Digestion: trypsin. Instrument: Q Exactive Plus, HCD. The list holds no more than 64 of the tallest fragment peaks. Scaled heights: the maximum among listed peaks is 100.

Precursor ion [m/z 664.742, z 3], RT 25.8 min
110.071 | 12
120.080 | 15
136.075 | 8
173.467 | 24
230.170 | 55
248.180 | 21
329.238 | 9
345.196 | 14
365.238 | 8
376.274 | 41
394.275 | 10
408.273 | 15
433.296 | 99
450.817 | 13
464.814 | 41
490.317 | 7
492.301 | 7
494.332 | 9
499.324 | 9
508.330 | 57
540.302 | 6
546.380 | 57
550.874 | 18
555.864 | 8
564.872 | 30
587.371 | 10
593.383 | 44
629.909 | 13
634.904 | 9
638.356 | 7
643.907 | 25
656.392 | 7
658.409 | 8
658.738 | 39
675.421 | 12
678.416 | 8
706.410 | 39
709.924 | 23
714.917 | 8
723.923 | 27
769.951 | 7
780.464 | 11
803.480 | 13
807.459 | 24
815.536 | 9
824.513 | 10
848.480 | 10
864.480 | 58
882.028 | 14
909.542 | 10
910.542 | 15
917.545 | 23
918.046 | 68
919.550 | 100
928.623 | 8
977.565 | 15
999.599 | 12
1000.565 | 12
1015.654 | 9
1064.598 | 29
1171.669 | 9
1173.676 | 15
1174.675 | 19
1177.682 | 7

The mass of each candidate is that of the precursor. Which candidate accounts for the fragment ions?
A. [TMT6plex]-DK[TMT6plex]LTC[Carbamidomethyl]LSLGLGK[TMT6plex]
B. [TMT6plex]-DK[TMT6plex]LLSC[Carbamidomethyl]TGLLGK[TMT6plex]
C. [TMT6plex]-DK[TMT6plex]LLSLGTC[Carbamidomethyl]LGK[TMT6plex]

Answer: C
b and y ions matched in the spectrum: 10 for A, 16 for B and 22 for C.

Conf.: 0.99
Fragment ions:
cleaved tag 230.170
b1+ 345.196
y1+ 376.274
b3++ 408.273
y2+ 433.296
b4++ 464.814
b5-H2O++ 499.324
b5++ 508.330
y3+ 546.380
b6-H2O++ 555.864
b6++ 564.872
b7++ 593.383
b8-H2O++ 634.904
b8++ 643.907
precursor-H2O+++ 658.738
y4+ 706.410
b9-H2O++ 714.917
b9++ 723.923
b10++ 780.464
y5+ 807.459
b3+ 815.536
y11++ 824.513
y6+ 864.480
b4+ 928.623
y7+ 977.565
b5+ 1015.654
y8+ 1064.598
y9+ 1177.682